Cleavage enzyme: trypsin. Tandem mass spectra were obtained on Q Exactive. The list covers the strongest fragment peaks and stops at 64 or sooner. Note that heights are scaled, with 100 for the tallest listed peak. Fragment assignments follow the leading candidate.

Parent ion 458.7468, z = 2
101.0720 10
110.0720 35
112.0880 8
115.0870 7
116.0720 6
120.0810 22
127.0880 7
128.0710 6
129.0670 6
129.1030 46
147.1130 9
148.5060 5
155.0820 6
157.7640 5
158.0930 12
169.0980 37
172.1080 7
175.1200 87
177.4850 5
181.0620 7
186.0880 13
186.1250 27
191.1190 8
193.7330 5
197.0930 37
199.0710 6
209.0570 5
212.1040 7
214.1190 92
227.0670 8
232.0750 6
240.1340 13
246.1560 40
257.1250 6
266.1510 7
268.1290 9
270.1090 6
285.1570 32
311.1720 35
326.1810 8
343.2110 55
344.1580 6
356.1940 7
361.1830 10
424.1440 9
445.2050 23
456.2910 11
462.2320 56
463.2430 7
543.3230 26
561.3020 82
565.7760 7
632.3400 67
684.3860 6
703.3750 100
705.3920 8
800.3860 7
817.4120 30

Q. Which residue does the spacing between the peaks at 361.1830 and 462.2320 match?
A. A gap of 101.0490 fits threonine (T), residue mass 101.0477.

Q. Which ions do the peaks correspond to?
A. immonium R-NH3 112.0880 | y1-NH3 158.0930 | y1 175.1200 | int. NA 186.0880 | a2 186.1250 | b2-NH3 197.0930 | b2 214.1190 | int. NAA 257.1250 | b3-NH3 268.1290 | b3 285.1570 | y3-NH3 344.1580 | b4 356.1940 | y3 361.1830 | y4-NH3 445.2050 | y4 462.2320 | y5 561.3020 | y6 632.3400 | y7 703.3750 | y8-NH3 800.3860 | y8 817.4120

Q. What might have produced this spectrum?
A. VNAAVTGER (99%)